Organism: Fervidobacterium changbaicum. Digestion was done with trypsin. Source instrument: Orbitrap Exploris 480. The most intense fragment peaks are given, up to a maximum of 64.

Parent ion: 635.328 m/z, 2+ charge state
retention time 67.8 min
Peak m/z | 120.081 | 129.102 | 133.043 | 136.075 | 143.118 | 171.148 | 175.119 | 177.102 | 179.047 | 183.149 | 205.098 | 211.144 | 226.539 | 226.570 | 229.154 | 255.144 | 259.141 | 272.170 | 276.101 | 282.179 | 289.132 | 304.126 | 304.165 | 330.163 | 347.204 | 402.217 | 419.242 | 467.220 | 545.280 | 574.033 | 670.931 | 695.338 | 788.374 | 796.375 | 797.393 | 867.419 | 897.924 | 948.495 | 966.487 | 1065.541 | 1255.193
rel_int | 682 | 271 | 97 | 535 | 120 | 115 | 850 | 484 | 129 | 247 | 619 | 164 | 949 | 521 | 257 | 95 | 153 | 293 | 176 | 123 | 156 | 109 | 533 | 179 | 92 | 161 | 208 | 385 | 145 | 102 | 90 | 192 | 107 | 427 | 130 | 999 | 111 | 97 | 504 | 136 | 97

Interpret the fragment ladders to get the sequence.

The precursor at m/z 635.328 with charge 2+ has a neutral mass of 1268.641 Da.

y ions, from the C-terminus, starting at water plus a proton (19.018):
y1 175.119: +156.101 = R
y3 467.220: +292.101 = possibly E + Y (order not shown)
y5 695.338: +228.118 = possibly D + L/I, or E + V (order not shown)
y6 796.375: +101.037 = T
y7 867.419: +71.044 = A
y9 1065.541: +198.122 = perhaps V + V
Mass difference, last y ion to MH+: 204.11 = possibly F + G (order not shown)

The b ions, taken from the N-terminus, build up from a proton (1.007):
b2 205.098: +204.091 = possibly F + G (order not shown)
b3 304.165: +99.067 = V
b 966.487: +662.322 = residues not identified by this step
Whole peptide (MH+, less water) minus the last b ion: 285.15 = possibly E + R, or V + W (order not shown)

From b 304.165, y 867.419 and the neutral mass: 99.07 = V
From b 966.487, y 467.220 and the neutral mass: 163.05 = Y
From b 966.487, y 175.119 and the neutral mass: 129.05 = E

The steps fix (204.091 Da)VVAT(228.118 Da)YER, where a mass stands for residues that they leave open.

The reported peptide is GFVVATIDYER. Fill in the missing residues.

GF accounts for the 204.091 gap (calc. 204.090).
ID accounts for the 228.118 gap (calc. 228.111).
The whole peptide comes to 1268.640 Da, against 1268.641 measured.

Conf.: very high
Explained peaks:
120.081,imm F
136.075,imm Y
175.119,y1+
177.102,a2+
205.098,b2+
304.165,b3+
330.163,internal-TID
467.220,y3+
695.338,y5+
796.375,y6+
867.419,y7+
948.495,b9-H2O+
966.487,b9+
1065.541,y9+